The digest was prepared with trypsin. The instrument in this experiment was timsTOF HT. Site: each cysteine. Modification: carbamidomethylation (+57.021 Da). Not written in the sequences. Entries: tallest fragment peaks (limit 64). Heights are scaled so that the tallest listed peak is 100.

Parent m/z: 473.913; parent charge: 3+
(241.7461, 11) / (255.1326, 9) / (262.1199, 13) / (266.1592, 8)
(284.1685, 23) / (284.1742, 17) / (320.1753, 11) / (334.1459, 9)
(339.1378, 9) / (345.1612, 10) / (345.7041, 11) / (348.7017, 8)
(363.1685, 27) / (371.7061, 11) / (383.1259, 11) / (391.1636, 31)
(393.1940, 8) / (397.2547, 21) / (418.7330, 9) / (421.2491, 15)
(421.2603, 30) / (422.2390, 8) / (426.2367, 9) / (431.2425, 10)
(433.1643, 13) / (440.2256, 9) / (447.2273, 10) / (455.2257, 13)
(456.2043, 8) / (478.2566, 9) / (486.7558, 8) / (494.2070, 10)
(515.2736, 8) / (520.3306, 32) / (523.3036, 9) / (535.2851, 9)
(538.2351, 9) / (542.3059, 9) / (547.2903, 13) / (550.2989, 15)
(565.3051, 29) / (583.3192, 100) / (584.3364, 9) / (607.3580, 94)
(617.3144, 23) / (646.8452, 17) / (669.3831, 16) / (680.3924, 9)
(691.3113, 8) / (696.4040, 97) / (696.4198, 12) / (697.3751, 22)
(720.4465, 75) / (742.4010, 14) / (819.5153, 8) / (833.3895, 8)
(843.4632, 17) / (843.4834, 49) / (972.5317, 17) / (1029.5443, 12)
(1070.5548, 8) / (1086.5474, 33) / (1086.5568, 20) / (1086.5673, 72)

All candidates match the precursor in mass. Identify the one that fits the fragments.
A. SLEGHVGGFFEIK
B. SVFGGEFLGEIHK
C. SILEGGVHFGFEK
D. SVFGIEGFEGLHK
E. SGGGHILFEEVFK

Select B (SVFGGEFLGEIHK). For the b and y ions, the match counts are 0 for A, 13 for B, 0 for C, 7 for D and 0 for E.

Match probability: 0.99
Peak identities: y5+ at 583.3192, y6+ at 696.4040, internal FGGE at 391.1636, y5-H2O+ at 565.3051, y11++ at 617.3144, y3+ at 397.2547, y10+ at 1086.5568, y8+ at 972.5317, y7+ at 843.4632, y2+ at 284.1742, internal FGG at 262.1199, y9+ at 1029.5443, y8-NH3++ at 478.2566, y7++ at 422.2390, y9++ at 515.2736, y6++ at 348.7017, y2-H2O+ at 266.1592, y8++ at 486.7558